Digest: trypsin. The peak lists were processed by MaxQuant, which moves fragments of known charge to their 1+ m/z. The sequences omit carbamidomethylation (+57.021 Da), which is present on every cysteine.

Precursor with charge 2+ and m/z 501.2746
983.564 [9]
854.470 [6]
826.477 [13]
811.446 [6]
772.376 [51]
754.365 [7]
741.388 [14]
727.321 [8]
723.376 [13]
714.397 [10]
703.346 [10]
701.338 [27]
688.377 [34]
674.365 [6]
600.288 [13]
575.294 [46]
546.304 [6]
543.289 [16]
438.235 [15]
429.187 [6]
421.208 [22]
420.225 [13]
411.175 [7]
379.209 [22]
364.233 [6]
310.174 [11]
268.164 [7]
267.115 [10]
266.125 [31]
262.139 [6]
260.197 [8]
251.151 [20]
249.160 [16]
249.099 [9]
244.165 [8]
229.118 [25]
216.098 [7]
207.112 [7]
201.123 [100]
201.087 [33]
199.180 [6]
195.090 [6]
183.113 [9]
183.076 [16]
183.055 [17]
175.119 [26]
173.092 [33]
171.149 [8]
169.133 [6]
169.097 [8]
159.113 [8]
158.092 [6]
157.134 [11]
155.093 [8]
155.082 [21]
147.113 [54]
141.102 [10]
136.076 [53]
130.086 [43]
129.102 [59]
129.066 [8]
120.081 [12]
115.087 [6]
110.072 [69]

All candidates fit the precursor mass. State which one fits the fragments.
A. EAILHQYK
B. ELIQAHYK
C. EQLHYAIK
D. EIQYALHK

Answer: A

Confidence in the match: firm
Ions assigned: y1 147.113, y2 310.174, y3 438.235, y4 575.294, y5 688.377, b2 201.087, y1-H2O 129.102, y1-NH3 130.086, y3-H2O 420.225, y3-NH3 421.208, b2-H2O 183.076, b5-H2O 546.304, b6-H2O 674.365, a2 173.092, int ILH 364.233, int LHQ 379.209, int HQY 429.187, imm. H 110.072, imm. Y 136.076